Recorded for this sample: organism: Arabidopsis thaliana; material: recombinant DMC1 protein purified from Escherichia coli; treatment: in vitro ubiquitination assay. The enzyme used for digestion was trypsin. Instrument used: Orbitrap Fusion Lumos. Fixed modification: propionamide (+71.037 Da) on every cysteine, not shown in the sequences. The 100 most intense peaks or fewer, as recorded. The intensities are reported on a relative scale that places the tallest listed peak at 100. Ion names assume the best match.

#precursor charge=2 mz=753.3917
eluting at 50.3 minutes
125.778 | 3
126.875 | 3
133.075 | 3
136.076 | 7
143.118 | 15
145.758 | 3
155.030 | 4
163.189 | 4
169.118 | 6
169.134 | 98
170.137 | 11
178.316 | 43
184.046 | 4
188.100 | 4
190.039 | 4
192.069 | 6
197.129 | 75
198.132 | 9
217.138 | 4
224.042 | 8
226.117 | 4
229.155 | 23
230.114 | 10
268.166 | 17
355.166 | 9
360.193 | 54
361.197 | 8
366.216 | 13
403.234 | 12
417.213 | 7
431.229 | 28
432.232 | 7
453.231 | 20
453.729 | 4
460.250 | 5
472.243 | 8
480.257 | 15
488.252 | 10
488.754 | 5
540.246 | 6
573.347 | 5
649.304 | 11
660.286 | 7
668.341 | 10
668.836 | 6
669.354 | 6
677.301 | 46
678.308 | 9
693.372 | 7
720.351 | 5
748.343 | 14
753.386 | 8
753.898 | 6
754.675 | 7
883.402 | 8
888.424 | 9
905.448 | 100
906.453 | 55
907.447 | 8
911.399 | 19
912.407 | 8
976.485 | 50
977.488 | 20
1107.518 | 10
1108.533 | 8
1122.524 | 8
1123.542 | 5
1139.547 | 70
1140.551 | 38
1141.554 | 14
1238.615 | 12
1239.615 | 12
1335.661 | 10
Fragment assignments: 229.16 is y(2) +PL, 366.22 is y(3) +H, 480.26 is y(4) +N, 693.37 is y(6) +NV, 905.45 is y(8) +PD, 453.23 is y(8)++, 976.49 is y(9) +A, 1139.55 is y(10) +Y, 1238.62 is y(11) +V, 1335.66 is y(12) +P, 668.34 is y(12)++, 268.17 is b(3) +GIP, 888.42 is y(8)-NH3, 1122.52 is y(10)-NH3, 1123.54 is b(11)-NH3, 143.12 is a(2), 169.13 is internal PV-CO, 197.13 is internal PV, 360.19 is internal PVY, 431.23 is internal PVYA, 540.25 is internal PDNVN, 677.30 is internal PDNVNH, 136.08 is imm. Y, 170.14 is internal PV-CO M+1, 198.13 is internal PV M+1, 361.20 is internal PVY M+1, 432.23 is internal PVYA M+1, 453.73 is y(8)++ M+1, 668.84 is y(12)++ M+1, 678.31 is internal PDNVNH M+1, 906.45 is y(8) M+1, 977.49 is y(9) M+1, 1140.55 is y(10) M+1, 1141.55 is y(10) M+2, 1239.62 is y(11) M+1
Best candidate: GIPVYAPDNVNHPL
Confidence: 99%
Alternative assignments: none
Modified residues: none | Matched intensity: 75% | Bond coverage: 9 of 13 | Neutral mass: 1504.769 Da